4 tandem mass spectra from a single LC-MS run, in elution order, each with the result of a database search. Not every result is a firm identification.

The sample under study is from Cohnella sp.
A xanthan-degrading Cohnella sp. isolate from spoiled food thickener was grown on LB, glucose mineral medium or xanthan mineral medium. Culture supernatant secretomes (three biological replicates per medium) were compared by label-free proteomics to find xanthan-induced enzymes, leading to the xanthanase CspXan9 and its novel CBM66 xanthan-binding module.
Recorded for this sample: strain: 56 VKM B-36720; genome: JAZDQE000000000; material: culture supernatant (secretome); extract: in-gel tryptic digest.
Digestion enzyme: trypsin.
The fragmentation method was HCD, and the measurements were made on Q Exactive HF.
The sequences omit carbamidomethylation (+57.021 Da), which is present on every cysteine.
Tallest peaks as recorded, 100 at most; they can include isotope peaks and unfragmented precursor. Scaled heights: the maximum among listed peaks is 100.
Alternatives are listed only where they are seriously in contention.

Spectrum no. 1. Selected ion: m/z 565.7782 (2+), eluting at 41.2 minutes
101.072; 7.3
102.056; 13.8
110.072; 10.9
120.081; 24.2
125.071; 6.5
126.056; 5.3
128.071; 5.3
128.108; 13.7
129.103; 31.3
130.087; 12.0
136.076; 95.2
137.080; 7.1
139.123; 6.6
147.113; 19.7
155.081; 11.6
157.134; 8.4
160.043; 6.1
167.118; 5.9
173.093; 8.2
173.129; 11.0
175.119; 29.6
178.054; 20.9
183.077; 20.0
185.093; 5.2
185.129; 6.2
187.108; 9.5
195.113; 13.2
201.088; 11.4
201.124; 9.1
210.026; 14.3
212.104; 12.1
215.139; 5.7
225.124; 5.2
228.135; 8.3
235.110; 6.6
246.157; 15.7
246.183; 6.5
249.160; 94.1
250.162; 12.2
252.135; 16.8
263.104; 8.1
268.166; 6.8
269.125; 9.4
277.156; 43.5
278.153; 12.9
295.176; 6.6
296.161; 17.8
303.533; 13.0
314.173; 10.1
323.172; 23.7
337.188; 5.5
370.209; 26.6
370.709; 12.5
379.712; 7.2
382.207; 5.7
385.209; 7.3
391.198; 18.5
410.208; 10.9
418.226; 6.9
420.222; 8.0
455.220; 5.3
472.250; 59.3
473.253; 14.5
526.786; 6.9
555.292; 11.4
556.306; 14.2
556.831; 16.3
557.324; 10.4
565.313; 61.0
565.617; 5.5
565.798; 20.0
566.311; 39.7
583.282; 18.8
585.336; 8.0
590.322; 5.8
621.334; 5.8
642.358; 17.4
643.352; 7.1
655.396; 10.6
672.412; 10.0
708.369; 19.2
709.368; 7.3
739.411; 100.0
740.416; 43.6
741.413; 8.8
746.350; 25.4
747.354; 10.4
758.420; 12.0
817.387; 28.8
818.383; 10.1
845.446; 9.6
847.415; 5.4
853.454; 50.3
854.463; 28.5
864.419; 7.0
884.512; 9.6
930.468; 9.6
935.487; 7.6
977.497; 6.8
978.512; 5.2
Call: (+42.01)-ASLAYYASSR (medium)
Annotation:
m/z 136.076: Y immonium
m/z 175.119: y1+
m/z 817.387: y7+
m/z 746.350: y6+
m/z 183.077: b2-H2O+
m/z 583.282: y5+
m/z 296.161: b3-H2O+
m/z 201.088: b2+
m/z 747.354: y6+ 13C
m/z 818.383: y7+ 13C
m/z 314.173: b3+
m/z 930.468: y8+
m/z 173.093: a2+
m/z 420.222: y4+
m/z 385.209: b4+
m/z 137.080: Y immonium 13C

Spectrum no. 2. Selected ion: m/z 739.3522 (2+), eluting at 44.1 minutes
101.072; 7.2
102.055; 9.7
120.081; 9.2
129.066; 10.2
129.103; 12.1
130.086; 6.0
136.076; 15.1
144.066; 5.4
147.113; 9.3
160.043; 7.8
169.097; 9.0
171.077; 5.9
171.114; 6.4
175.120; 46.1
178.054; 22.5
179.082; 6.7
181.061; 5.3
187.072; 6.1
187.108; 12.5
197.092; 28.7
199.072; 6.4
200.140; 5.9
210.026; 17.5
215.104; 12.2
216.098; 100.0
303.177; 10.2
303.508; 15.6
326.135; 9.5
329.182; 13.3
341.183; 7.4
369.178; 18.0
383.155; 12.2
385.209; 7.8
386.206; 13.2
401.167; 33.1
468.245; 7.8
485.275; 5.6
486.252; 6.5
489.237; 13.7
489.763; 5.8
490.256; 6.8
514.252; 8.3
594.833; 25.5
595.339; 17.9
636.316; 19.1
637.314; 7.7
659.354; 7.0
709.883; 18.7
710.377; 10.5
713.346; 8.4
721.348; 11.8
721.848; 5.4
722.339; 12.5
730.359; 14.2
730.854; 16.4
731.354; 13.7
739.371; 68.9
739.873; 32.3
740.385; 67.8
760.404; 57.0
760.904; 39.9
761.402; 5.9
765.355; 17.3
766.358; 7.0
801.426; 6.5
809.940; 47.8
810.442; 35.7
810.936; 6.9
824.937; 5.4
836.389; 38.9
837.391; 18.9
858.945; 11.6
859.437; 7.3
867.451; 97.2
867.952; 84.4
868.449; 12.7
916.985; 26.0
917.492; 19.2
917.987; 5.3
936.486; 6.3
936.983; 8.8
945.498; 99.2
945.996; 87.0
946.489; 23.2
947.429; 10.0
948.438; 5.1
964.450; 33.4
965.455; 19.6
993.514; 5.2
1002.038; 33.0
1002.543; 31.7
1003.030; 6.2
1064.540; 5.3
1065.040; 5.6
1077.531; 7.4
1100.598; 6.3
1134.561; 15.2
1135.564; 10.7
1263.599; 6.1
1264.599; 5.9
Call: (+42.01)-ATEGLQAEFGEQR (medium)
Annotation:
m/z 175.120: y1+
m/z 836.389: y7+
m/z 964.450: y8+
m/z 401.167: b4+
m/z 197.092: b2-H2O+
m/z 965.455: y8+ 13C
m/z 636.316: y5+
m/z 837.391: y7+ 13C
m/z 765.355: y6+
m/z 1134.561: y10+
m/z 489.237: y4+
m/z 187.108: a2+
m/z 215.104: b2+
m/z 383.155: b4-H2O+
m/z 1135.564: y10+ 13C
m/z 303.177: y2+
m/z 947.429: y8-NH3+
m/z 102.055: E immonium
m/z 326.135: b3-H2O+
m/z 120.081: F immonium
m/z 713.346: b7+
m/z 514.252: b5+
m/z 637.314: y5+ 13C
m/z 1077.531: y9+
m/z 101.072: Q immonium
m/z 766.358: y6+ 13C
m/z 1263.599: y11+
m/z 1264.599: y11+ 13C
m/z 948.438: y8-NH3+ 13C

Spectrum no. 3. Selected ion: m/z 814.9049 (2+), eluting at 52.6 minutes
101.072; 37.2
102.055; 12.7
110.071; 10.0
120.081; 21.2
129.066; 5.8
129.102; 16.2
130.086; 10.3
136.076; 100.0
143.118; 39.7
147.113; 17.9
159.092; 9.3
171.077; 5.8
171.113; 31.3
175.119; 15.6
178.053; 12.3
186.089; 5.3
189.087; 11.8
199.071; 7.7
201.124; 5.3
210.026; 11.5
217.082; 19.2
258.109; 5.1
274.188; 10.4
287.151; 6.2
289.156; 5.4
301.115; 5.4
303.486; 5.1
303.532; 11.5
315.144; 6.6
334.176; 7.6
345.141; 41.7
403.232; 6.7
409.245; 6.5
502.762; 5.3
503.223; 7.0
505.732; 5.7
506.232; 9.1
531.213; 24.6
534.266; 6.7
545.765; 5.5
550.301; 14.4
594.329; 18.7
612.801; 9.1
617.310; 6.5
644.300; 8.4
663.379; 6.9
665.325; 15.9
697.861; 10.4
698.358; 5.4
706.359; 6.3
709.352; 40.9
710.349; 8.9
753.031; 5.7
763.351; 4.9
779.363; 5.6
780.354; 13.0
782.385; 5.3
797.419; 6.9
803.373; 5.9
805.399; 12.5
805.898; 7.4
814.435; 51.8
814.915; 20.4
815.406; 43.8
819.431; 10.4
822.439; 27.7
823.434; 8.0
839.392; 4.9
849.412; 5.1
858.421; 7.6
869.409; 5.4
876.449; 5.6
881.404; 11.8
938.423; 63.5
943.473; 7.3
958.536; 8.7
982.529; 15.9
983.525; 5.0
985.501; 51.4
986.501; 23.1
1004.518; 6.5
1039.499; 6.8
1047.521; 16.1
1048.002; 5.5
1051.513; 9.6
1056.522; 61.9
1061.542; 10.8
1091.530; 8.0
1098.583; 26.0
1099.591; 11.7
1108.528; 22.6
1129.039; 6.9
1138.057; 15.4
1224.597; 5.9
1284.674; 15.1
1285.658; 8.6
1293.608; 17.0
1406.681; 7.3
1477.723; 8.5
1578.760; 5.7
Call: SEQWIYLN(+0.98)GQYVK (high)
Annotation:
m/z 136.076: Y immonium
m/z 985.501: y8+
m/z 345.141: b3+
m/z 709.352: y6+
m/z 101.072: Q immonium
m/z 822.439: y7+
m/z 1098.583: y9+
m/z 531.213: b4+
m/z 986.501: y8+ 13C
m/z 217.082: b2+
m/z 594.329: y5+
m/z 147.113: y1+
m/z 129.102: y1-H2O+
m/z 1284.674: y10+
m/z 102.055: E immonium
m/z 805.399: y7-NH3+
m/z 189.087: a2+
m/z 1099.591: y9+ 13C
m/z 130.086: y1-NH3+
m/z 159.092: W immonium
m/z 710.349: y6+ 13C
m/z 644.300: b5+
m/z 199.071: b2-H2O+
m/z 503.223: a4+
m/z 409.245: y3+
m/z 301.115: internal N(+0.98)GQ

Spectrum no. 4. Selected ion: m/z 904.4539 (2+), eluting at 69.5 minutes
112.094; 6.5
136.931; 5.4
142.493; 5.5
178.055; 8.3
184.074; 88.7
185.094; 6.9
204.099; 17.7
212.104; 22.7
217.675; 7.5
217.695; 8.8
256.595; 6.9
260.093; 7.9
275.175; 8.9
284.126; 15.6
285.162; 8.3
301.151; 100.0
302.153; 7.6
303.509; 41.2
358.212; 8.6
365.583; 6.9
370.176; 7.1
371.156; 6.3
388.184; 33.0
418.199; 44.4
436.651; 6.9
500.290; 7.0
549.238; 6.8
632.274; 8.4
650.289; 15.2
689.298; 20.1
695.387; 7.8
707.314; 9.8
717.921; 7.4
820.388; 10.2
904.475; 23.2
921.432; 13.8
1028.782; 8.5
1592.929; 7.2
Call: (+42.01)-LFDMTGITPFLAASPNA (fairly high)
Annotation:
m/z 301.151: y3+
m/z 418.199: b3+
m/z 388.184: y4+
m/z 212.104: internal PN
m/z 689.298: b6-H2O+
m/z 204.099: y2+
m/z 284.126: y3-NH3+
m/z 650.289: b5+
m/z 921.432: b8+
m/z 820.388: b7+
m/z 707.314: b6+
m/z 275.175: a2+
m/z 358.212: internal PFL
m/z 632.274: b5-H2O+
m/z 285.162: b2-H2O+
m/z 302.153: y3+ 13C
m/z 370.176: y4-H2O+
m/z 500.290: internal PFLAA
m/z 185.094: internal SP
m/z 549.238: b4+
m/z 371.156: y4-NH3+